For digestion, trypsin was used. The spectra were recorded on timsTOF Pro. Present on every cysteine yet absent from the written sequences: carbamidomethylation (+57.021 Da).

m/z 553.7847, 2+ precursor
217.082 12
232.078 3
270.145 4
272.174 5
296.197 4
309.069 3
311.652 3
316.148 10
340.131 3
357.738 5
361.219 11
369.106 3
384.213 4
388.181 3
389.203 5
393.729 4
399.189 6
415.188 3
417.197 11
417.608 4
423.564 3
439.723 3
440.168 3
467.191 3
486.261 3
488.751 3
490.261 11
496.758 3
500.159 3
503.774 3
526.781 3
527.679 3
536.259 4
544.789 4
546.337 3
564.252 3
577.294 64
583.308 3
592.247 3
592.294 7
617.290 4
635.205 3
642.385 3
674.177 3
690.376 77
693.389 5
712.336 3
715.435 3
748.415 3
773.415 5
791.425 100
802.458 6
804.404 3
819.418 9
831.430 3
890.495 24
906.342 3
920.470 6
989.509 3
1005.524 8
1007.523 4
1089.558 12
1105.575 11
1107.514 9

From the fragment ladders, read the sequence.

The neutral mass is 1105.555 Da for the 2+ precursor at m/z 553.7847.

Here is the y series, read from the C-terminus and starting from water plus a proton (19.018):
y 361.219: +342.201 = a gap of unknown composition
y 490.261: +129.042 = E
y 577.294: +87.033 = S
y 690.376: +113.082 = L/I
y 791.425: +101.049 = T
y 890.495: +99.070 = V
y 1005.524: +115.029 = D
What is left from the last y ion to MH+: 101.04 = T

b series from the N-terminal end, starting value H+ (1.007):
b2 217.082: +216.075 = tentatively D + T, or E + S, order unknown
b3 316.148: +99.066 = V
b4 417.197: +101.049 = T

These steps get as far as TDVTLSE(342.201 Da), leaving the gaps open. Each L may be isoleucine.

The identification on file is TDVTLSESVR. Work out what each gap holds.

- SVR: calculated 342.202, observed 342.201
Its calculated mass is 1105.562 Da, and the precursor gives 1105.555.

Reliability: near certain
Interpreted peaks: b2 = 217.082; b3 = 316.148; y3 = 361.219; a4 = 389.203; b4-H2O = 399.189; b4 = 417.197; y4 = 490.261; p-H2O++ = 544.789; y5 = 577.294; y6 = 690.376; y7-H2O = 773.415; y7 = 791.425; y8 = 890.495; y9 = 1005.524